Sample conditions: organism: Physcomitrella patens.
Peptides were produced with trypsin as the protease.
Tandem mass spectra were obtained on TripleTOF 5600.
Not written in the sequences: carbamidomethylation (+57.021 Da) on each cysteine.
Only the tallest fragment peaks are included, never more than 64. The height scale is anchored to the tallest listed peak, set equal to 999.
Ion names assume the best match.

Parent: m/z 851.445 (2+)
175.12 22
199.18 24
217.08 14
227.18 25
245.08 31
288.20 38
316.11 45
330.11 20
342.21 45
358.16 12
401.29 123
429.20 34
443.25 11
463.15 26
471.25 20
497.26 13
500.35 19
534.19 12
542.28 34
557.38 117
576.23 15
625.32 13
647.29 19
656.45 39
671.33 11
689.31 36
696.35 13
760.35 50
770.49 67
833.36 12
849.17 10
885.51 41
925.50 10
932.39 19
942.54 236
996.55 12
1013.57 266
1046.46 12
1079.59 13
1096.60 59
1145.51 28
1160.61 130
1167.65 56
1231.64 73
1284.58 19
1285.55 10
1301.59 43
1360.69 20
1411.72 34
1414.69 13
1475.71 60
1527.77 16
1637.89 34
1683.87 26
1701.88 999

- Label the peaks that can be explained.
  y1: 175.12
y2: 288.20
y3: 401.29
y4: 500.35
y5: 557.38
y6: 656.45
y7: 770.49
y8: 885.51
y9: 942.54
y10: 1013.57
y11: 1160.61
y12: 1231.64
y13: 1360.69
y14: 1475.71
b2: 227.18
b3: 342.21
b4: 471.25
b5: 542.28
b6: 689.31
b7: 760.35
b9: 932.39
b10: 1046.46
b11: 1145.51
b13: 1301.59
b14: 1414.69
b15: 1527.77
y9-NH3: 925.50
y10-NH3: 996.55
y12-CH4SO: 1167.65
y14-CH4SO: 1411.72
b6-CH4SO: 625.32
b7-CH4SO: 696.35
b13-NH3: 1284.58
a2: 199.18
a4: 443.25
prec: 1701.88
int(DE-CO): 217.08
int(DE): 245.08
int(DEA): 316.11
int(LDEA): 429.20
int(DEAM[Oxidation]): 463.15

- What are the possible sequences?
  LLDEAM[Oxidation]AGDNVGVLLR, 0.99